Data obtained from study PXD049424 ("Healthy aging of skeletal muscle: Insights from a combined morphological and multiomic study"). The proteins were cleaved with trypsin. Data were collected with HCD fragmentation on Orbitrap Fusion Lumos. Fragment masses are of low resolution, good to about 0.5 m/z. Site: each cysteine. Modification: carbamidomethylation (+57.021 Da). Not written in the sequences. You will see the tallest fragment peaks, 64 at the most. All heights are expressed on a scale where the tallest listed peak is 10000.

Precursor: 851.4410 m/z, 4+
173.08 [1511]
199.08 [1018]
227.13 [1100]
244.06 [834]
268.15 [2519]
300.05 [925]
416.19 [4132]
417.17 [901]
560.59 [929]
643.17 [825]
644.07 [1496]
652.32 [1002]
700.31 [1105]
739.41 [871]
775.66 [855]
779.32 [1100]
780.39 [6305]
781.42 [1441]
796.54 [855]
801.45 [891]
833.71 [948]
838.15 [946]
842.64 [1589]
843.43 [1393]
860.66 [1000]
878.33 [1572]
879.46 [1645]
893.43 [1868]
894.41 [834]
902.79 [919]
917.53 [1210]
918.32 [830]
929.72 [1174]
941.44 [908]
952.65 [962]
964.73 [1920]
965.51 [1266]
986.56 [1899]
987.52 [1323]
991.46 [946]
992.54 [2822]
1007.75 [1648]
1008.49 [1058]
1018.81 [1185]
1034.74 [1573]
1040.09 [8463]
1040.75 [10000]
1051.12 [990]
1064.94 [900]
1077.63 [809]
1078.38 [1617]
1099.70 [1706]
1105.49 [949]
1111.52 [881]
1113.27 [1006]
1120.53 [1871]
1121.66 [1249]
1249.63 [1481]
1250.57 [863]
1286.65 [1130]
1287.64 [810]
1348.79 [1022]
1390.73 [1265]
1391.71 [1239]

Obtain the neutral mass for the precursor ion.
From (m/z − 1.00728) × 4 we get 3401.735 Da.

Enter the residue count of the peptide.
30 residues in total.

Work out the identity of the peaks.
- b2, 173.08
- b3-18, 268.15
- y5, 652.32
- y12^2, 739.41
- y6, 780.39
- y6 isotope, 781.42
- y13^2, 796.54
- b16^2, 842.64
- y14^2, 860.66
- y7, 893.43
- y7 isotope, 894.41
- y23^3, 902.79
- y16^2, 952.65
- y25^3, 964.73
- y8, 992.54
- y26^3, 1007.75
- y27^3, 1040.09
- b20^2 or y28^3, 1077.63
- y29^3, 1111.52
- y9, 1120.53
- y9 isotope, 1121.66
- y10, 1249.63
- y10 isotope, 1250.57
- y11, 1348.79

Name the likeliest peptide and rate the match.
  ATLPEADGERQSIMAIQNEVEKVIQSYNIR (prob. 0.99)

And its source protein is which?
Alpha-actinin-2 (ACTN2, P35609), residues 563 to 592.

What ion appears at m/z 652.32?
Peak at m/z 652.32, assigned y5: the last 5 residues (SYNIR), charge 1+.

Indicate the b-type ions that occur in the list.
b2 and b16.